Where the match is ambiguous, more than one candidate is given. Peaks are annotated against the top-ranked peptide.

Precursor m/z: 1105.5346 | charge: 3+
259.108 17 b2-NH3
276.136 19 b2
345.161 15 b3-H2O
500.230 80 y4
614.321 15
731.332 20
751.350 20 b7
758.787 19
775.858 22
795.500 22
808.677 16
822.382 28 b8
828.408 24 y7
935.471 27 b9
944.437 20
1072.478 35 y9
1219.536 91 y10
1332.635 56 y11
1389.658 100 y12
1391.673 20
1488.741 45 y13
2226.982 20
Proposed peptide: FQSSAVMALQEASEAYLVGLFEDTNLC(+57.02)AIH - high, 90%
Modified residues: carbamidomethylation on C27; Theoretical neutral mass: 3313.5635 Da; Backbone bonds with an ion: 11 of 29; Measured neutral mass: 3313.582 Da; Order not fixed by the main ion series: F1-Q2, S3-M7, Q10-L17, E22-D23, T24-L26, C27-H30

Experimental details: Organism(s): Mus musculus. Sample conditions: strain: EL4; tumor type: T cell lymphoma; extract: membrane-enriched fraction. Cleaved with trypsin. Peptides were fragmented with HCD and the spectra were recorded on Q Exactive.